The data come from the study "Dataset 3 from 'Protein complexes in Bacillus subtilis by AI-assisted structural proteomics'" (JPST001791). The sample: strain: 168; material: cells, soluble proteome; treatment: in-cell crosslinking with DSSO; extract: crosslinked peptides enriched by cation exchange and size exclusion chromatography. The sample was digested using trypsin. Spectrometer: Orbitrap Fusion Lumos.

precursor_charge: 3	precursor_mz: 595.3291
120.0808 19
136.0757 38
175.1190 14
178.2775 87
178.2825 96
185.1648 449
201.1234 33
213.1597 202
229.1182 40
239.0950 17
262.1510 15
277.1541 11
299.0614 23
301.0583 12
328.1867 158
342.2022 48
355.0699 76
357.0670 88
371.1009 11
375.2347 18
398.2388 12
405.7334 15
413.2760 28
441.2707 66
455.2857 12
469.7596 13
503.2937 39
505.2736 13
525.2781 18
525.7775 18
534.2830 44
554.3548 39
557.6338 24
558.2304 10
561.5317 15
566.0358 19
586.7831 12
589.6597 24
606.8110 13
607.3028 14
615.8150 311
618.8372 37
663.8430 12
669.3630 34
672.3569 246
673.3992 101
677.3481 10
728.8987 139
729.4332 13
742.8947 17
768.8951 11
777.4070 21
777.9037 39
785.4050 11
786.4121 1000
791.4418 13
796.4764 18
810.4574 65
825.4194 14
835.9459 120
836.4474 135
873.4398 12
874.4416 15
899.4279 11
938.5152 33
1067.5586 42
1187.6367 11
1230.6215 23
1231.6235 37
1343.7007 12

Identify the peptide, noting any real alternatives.
LVDLLYEQHGIQISR
How sure: 0.99
Runners-up: n/a

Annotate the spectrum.
175.1190 -> y1 +R, 262.1510 -> y2 +S, 375.2347 -> y3 +I, 503.2937 -> y4 +Q, 673.3992 -> y6 +GI, 810.4574 -> y7 +H, 405.7334 -> y7 2+, 938.5152 -> y8 +Q, 469.7596 -> y8 2+, 1067.5586 -> y9 +E, 534.2830 -> y9 2+, 1230.6215 -> y10 +Y, 615.8150 -> y10 2+, 1343.7007 -> y11 +L, 672.3569 -> y11 2+, 728.8987 -> y12 2+ +L, 786.4121 -> y13 2+ +D, 835.9459 -> y14 2+ +V, 557.6338 -> y14 3+, 213.1597 -> b2 +LV, 328.1867 -> b3 +D, 441.2707 -> b4 +L, 554.3548 -> b5 +L, 525.2781 -> y9-H2O 2+, 606.8110 -> y10-H2O 2+, 607.3028 -> y10-NH3 2+, 663.8430 -> y11-NH3 2+, 777.4070 -> y13-H2O 2+, 777.9037 -> y13-NH3 2+, 185.1648 -> a2, 413.2760 -> a4, 201.1234 -> internal-IS, 229.1182 -> internal-DL, 277.1541 -> internal-LY, 342.2022 -> internal-DLL, 558.2304 -> internal-YEQH, 136.0757 -> Y immonium, 525.7775 -> y9-H2O 2+ isotope, 836.4474 -> y14 2+ isotope